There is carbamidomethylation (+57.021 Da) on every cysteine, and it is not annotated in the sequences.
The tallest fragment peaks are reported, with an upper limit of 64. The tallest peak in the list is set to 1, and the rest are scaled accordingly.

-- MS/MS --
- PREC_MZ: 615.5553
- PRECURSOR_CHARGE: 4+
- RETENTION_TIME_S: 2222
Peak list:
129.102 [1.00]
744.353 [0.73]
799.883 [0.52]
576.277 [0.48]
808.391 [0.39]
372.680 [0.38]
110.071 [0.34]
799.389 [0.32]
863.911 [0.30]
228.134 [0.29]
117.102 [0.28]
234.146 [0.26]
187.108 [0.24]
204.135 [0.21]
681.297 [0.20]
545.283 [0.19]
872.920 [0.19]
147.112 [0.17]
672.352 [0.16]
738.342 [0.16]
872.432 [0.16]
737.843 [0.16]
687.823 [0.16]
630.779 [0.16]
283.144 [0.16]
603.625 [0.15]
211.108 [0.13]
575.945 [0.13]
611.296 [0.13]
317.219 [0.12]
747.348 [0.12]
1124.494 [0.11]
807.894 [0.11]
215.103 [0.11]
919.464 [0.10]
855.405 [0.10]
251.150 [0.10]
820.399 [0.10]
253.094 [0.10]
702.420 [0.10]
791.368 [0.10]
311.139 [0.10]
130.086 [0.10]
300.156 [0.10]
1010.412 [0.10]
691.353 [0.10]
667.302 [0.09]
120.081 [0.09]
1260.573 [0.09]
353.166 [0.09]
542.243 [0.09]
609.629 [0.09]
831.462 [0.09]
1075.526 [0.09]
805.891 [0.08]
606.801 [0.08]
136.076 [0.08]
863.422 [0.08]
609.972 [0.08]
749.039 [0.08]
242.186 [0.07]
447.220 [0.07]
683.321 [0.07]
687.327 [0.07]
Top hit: DVDKGTQHSDMFLLKPAEGGEGK
Conf.: 90%
Mods: none | Molecular formula: C105H167N29O37S | Calculated mass: 2458.1798 Da | Precursor mass error: +5.0 ppm | Backbone bonds with an ion: 9 of 22 | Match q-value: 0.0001 | Organism: Mus musculus | Neutral mass: 2458.192 Da | Stretches of unproven order: D1-V2, D3-Q7, H8-D10, M11-F12, K15-E18, G19-E21
Annotation:
mz,ion
110.071,H immonium
120.081,F immonium
129.102,y1-H2O
130.086,y1-NH3
147.112,y1
187.108,a2
204.135,y2
215.103,b2
372.680,b7^2+
447.220,y5
542.243,b10^2+
611.296,precursor-NH3^4+
681.297,b12^2+
737.843,b13^2+
738.342,b13^2+ M+1
744.353,b7
749.039,y21^3+
820.399,precursor^3+
855.405,y9-NH3
872.432,y9

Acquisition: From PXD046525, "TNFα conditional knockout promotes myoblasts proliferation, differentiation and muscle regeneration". The sample comes from Mus musculus. The sample: material: primary myoblasts; genotype: floxed control (Tnf flox); time: 2 days differentiation; extract: cytoplasmic protein fraction. Digestion protease: trypsin. Instrument used: Orbitrap Exploris 480. Fragmentation used: HCD.